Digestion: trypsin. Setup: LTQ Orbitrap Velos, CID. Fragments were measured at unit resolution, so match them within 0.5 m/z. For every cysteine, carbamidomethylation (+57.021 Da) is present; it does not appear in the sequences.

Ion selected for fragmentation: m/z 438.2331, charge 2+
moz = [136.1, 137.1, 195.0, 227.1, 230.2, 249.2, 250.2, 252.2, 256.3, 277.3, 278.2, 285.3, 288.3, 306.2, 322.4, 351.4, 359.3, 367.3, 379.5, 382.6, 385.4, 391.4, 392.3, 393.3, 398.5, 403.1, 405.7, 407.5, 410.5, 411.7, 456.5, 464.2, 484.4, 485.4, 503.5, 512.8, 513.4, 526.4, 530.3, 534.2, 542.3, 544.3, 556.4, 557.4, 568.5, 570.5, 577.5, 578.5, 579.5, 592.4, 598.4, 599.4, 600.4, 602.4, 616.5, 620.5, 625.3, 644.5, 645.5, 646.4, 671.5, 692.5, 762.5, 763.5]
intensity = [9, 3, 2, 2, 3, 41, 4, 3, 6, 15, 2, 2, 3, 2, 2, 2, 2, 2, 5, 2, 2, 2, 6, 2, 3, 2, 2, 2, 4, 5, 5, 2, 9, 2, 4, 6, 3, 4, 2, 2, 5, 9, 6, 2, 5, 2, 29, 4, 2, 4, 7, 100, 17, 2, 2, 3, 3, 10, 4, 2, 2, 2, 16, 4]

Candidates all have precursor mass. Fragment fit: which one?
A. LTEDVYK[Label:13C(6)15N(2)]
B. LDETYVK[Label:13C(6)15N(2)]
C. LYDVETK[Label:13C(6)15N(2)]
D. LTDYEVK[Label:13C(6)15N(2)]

(C)

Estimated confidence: very strong
Fragment ions: 256.3: y2, 385.4: y3, 484.4: y4, 599.4: y5, 762.5: y6, 277.3: b2, 392.3: b3, 620.5: b5, 249.2: a2, 592.4: a5, 136.1: immonium Y, 393.3: b3 isotope, 485.4: y4 isotope, 600.4: y5 isotope, 763.5: y6 isotope